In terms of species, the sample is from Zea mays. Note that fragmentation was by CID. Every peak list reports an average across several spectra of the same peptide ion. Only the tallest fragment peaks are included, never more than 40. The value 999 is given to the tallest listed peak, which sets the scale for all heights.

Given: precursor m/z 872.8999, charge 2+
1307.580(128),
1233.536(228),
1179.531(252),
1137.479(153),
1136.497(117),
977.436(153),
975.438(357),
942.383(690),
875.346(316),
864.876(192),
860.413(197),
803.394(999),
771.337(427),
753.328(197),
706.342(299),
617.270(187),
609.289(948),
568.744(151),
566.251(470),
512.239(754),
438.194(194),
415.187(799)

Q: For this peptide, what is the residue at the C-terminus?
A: Residue: asparagine (N).

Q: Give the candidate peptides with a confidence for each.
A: DGPPAQGFN[Deamidated]GPPPPPGQN 99%

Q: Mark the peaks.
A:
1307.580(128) [y13+],
1233.536(228) [b13+],
1179.531(252) [y12+],
1137.479(153) [?],
1136.497(117) [b12+],
977.436(153) [?],
975.438(357) [y10+],
942.383(690) [b10+],
875.346(316) [?],
864.876(192) [?],
860.413(197) [y9+],
803.394(999) [y8+],
771.337(427) [?],
753.328(197) [?],
706.342(299) [y7+],
617.270(187) [?],
609.289(948) [y6+],
568.744(151) [?],
566.251(470) [b6+],
512.239(754) [y5+],
438.194(194) [b5+],
415.187(799) [y4+]

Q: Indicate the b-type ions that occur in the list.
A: b5, b6, b10, b12 and b13.

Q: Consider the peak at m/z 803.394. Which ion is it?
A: The ion observed at m/z 803.394 is y8+. It represents the last 8 residues (PPPPPGQN), charge 1+.

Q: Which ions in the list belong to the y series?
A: y4, y5, y6, y7, y8, y9, y10, y12 and y13.

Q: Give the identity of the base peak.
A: The ion observed at m/z 803.394 is y8+. It represents the last 8 residues (PPPPPGQN), charge 1+.